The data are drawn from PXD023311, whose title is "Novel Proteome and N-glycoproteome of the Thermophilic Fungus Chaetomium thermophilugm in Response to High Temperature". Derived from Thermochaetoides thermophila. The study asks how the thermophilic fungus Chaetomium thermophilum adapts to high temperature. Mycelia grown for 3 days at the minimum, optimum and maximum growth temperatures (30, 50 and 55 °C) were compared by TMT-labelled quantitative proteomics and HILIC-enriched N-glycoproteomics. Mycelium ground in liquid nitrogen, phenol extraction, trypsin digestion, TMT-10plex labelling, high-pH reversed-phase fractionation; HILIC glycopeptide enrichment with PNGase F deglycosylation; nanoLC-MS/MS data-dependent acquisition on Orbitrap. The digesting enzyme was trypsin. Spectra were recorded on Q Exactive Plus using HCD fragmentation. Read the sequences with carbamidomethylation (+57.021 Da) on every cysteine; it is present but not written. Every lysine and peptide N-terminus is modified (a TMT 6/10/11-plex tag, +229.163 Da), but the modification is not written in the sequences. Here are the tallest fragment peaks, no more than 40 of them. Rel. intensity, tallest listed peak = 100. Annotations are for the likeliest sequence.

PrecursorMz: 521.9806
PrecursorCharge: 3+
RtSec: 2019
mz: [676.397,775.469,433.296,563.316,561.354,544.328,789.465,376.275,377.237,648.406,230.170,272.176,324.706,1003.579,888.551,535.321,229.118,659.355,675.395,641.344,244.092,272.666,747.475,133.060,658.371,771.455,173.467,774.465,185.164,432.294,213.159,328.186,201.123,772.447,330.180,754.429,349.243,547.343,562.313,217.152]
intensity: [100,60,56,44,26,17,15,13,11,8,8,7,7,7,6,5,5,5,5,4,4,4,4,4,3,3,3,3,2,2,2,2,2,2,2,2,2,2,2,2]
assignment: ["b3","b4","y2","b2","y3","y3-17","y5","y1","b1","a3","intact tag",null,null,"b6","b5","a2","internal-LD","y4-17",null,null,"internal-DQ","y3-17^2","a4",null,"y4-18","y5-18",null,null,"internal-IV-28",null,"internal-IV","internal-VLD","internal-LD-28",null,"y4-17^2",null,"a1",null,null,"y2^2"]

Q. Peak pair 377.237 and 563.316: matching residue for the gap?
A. A difference of 186.079 is observed; it matches tryptophan (W), residue mass 186.079.

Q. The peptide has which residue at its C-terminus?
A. Lysine (K)

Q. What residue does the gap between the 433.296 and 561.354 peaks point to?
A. Measured gap 128.058 versus residue mass 128.059: a match to glutamine (Q).

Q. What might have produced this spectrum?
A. FWIVLDQGK
Posterior probability: 0.99

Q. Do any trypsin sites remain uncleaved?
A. No missed cleavages.

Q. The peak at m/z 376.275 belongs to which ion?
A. That's y1 at m/z 376.275, in other words the last residue (K), charge 1+.

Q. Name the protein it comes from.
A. ADP-ribosylation factor GTPase-activating protein (CTHT_0054320, G0SBP6, Chaetomium thermophilum), residues 597 to 605.